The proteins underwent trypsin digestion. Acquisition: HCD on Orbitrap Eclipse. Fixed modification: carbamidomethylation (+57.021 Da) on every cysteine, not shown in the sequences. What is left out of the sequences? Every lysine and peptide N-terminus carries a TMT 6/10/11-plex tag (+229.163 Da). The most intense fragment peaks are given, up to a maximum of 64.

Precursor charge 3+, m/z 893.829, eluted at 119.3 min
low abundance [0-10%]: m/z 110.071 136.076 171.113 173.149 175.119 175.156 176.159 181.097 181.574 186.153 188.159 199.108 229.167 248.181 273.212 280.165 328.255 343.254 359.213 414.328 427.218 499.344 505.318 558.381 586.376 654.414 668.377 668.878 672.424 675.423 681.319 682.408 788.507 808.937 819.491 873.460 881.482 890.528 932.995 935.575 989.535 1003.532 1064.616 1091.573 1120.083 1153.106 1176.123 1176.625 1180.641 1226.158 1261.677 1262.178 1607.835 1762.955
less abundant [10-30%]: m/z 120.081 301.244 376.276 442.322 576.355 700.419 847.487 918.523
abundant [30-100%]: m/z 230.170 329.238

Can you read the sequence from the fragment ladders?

For the precursor at m/z 893.829 in charge state 3+, the neutral mass is 2678.465 Da.

y series, read from the C-terminus, starting from water plus a proton (19.018):
y1 376.276: +357.258 = K(+229.16)
y2 505.318: +129.042 = E
y3 576.355: +71.037 = A
y4 675.423: +99.068 = V
y5 788.507: +113.084 = L/I
y6 935.575: +147.068 = F
y7 1064.616: +129.041 = E
Gap from the last y ion to MH+: 1614.86 = a stretch of undetermined residues

Starting from a proton (1.007), the b series reads from the N-terminus:
b1 329.238: +328.231 = V with the terminal +229.16
b2 442.322: +113.084 = L/I
b3 499.344: +57.022 = G
b4 586.376: +87.032 = S
b5 700.419: +114.043 = N
b6 847.487: +147.068 = F
b7 918.523: +71.036 = A

Joining the ladders at b 918.523 and y 1064.616: 697.34 = a stretch of undetermined residues

What the steps support is VLGSNFA[697.34]EFLVAEK; they leave the rest open. L stands for leucine or isoleucine, which have the same mass.

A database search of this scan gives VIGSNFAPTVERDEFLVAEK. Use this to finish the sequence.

- PTVERD: calculated 697.340, observed 697.34
Calculated mass 2678.469 Da; observed 2678.465 Da.

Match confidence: very high, 99%
Assignments:
120.081,immonium F
171.113,internal IG
181.097,internal PT-H2O
199.108,internal PT
230.170,intact tag
280.165,y3-NH3++
301.244,a1
329.238,b1
376.276,y1
414.328,a2
427.218,internal PTVE
442.322,b2
499.344,b3
505.318,y2
558.381,a4
576.355,y3
586.376,b4
668.377,y9++
668.878,y9++ 13C
672.424,a5
675.423,y4
682.408,b5-H2O
700.419,b5
788.507,y5
819.491,a6
847.487,b6
881.482,y13++
890.528,a7
918.523,b7
935.575,y6
1064.616,y7
1176.123,y19++
1176.625,y19++ 13C